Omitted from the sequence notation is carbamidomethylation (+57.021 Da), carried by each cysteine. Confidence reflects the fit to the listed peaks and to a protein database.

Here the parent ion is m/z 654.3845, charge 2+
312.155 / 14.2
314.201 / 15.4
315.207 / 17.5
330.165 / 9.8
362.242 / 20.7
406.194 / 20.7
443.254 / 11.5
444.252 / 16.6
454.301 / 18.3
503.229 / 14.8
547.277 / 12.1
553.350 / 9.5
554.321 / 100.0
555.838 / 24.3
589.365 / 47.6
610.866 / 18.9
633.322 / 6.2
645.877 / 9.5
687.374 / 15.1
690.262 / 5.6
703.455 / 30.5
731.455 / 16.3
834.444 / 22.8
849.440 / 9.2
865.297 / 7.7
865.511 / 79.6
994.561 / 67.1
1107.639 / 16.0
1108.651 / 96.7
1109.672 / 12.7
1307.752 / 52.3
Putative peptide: SILEYINLSKK
How sure: secure
Lower-ranked matches: none in contention
Molecular formula: C60H102N14O18
Precursor mass error: +3.7 ppm
Matched intensity: 54%
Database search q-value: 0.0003
Species: Flavobacterium johnsoniae
Precursor neutral mass: 1306.754 Da
Peak labels: y3 362.242 | y5 589.365 | y7 865.511 | y8 994.561 | y9 1107.639 | y9^2 554.321 | y10^2 610.866 | b4 443.254 | p-NH3^2 645.877 | p 1307.752 | int. LEY 406.194

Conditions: Species of origin: Flavobacterium johnsoniae. Sample conditions: medium: CYE medium. Enzyme used for proteolysis: trypsin. The data come from timsTOF Pro.